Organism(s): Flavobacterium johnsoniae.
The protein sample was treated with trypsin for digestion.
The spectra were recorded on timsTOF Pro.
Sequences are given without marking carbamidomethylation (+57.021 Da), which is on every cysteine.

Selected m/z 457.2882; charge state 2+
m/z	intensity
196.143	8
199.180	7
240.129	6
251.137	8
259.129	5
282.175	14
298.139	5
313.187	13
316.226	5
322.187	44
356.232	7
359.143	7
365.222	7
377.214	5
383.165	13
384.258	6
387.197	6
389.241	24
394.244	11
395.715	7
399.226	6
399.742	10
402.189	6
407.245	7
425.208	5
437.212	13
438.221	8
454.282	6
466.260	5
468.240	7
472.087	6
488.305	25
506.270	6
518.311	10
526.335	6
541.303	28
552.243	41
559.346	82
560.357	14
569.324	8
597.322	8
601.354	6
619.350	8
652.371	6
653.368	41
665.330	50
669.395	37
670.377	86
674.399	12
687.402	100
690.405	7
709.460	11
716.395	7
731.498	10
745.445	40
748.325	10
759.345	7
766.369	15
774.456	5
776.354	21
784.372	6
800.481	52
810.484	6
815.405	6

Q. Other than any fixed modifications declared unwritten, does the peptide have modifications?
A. No, none.

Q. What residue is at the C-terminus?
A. The residue is lysine (K).

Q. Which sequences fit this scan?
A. LLQAVLEK
P(correct): 99%

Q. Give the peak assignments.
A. y3 +LEK = 389.241, y4 +V = 488.305, y5 +A = 559.346, y6 +Q = 687.402, y7 +L = 800.481, y2-NH3 = 259.129, y6-H2O = 669.395, y6-NH3 = 670.377, a2 = 199.180, internal LQA = 313.187